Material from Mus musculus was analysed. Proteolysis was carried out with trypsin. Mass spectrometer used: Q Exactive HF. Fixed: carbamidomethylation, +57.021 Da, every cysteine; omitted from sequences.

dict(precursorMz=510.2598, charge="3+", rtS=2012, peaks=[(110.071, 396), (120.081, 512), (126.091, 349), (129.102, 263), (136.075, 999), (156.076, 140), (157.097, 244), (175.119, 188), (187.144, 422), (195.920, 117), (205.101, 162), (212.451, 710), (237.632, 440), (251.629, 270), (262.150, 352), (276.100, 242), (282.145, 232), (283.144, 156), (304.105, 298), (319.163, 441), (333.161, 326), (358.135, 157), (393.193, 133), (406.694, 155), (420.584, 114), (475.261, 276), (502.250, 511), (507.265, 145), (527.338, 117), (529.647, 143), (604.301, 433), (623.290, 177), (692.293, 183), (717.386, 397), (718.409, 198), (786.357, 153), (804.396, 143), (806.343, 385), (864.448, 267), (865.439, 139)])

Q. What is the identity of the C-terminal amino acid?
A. R, arginine.

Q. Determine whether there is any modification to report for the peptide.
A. Yes, this peptide carries acetylation on K3.

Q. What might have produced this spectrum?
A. HGK[Acetyl]HYFIEVNSR
Reliability: confident

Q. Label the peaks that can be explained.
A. y_1 at 175.119, y_2 at 262.150, y_4 at 475.261, y_5 at 604.301, y_6 at 717.386, y_7 at 864.448, b_4 at 502.250, b_4^2 at 251.629, b_5^2 at 333.161, b_6^2 at 406.694, immonium H at 110.071, immonium F at 120.081, immonium K(ac)-NH3 at 126.091, immonium Y at 136.075

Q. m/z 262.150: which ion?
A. The m/z 262.150 peak is y_2, meaning the last 2 residues (SR), charge 1+.